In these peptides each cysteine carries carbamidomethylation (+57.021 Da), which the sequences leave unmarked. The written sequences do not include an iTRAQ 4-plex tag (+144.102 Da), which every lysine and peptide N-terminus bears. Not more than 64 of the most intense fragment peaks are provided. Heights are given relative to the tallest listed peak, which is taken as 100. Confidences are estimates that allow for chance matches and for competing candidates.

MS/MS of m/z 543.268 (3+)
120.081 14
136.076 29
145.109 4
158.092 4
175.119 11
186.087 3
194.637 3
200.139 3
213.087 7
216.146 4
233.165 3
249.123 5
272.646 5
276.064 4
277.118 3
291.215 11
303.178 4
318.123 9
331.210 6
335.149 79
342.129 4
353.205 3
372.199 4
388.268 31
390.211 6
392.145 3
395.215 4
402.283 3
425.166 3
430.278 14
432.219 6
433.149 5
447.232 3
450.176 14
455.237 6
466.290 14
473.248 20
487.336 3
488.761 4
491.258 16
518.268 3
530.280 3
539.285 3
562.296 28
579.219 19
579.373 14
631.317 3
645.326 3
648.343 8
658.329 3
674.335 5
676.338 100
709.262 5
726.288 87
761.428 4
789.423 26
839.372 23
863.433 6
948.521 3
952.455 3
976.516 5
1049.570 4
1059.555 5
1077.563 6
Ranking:
* ASSTANLIFEDCR (confident, 99%)
PTMs: only the fixed ones
Calculated mass: 1626.7794 Da
Explained intensity: 70%
Backbone bonds with an ion: 12 of 12
Protein: Short-chain specific acyl-CoA dehydrogenase, mitochondrial (Acads, Q07417)
Peak labels: y1 = 175.119; y2 = 335.149; y3 = 450.176; y4 = 579.219; y5 = 726.288; y6 = 839.372; y7 = 952.455; b1 = 216.146; b2 = 303.178; b3 = 390.211; b4 = 491.258; b5 = 562.296; b6 = 676.338; b7 = 789.423; b9 = 1049.570; y1-NH3 = 158.092; y2-NH3 = 318.123; y3-NH3 = 433.149; y5-NH3 = 709.262; b3-H2O = 372.199; b4-H2O = 473.248; b6-H2O = 658.329; a6 = 648.343; a7 = 761.428; int AN = 186.087; int FE-CO = 249.123; int DC = 276.064; int FE = 277.118; int FED = 392.145; immonium F = 120.081; tag ion = 145.109

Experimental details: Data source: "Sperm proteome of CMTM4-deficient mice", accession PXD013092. Source species: Mus musculus. Pooled sperm proteins reduced with DTT, alkylated with iodoacetamide, trypsin digested overnight, iTRAQ labelled; analysed on a Q Exactive. Sample details: material: sperm; itraq mix: Cmtm4 knockout and wild type. The protease used was trypsin. Tandem mass spectra were obtained on Q Exactive.